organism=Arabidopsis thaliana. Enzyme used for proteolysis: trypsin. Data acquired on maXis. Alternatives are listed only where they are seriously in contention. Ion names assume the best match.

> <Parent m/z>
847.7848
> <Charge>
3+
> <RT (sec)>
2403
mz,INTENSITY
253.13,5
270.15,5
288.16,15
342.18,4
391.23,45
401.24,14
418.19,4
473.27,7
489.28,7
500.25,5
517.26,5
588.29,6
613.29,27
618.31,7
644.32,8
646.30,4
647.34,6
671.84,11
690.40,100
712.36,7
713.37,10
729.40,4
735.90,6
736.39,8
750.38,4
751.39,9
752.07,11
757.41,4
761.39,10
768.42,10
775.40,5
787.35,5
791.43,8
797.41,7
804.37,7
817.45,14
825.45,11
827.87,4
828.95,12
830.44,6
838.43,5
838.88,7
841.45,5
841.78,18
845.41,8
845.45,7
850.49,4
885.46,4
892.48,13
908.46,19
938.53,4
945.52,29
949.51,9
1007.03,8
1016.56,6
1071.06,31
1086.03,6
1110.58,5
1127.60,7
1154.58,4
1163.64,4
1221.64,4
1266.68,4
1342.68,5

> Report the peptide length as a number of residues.
24 amino acid residues.

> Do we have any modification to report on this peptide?
No modification to report.

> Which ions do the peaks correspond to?
b3-H2O = 270.15, b3 = 288.16, b4 = 401.24, y5 = 489.28, b6 = 644.32, y7 = 647.34, y13^2+ = 671.84, y14^2+ = 735.90, y14^2+ isotope = 736.39, y21^3+ = 752.07, b7 = 757.41, y8 = 761.39, b15^2+ = 817.45, y16^2+ = 828.95, prec-H2O^3+ = 841.78, b8 = 885.46, y9 = 908.46, y18^2+ = 949.51, y19^2+ = 1007.03, y20^2+ = 1071.06, y21^2+ = 1127.60, y13 = 1342.68

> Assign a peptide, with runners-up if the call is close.
SSLLQDIQSVKPTHVFNSAGVTGR [0.99]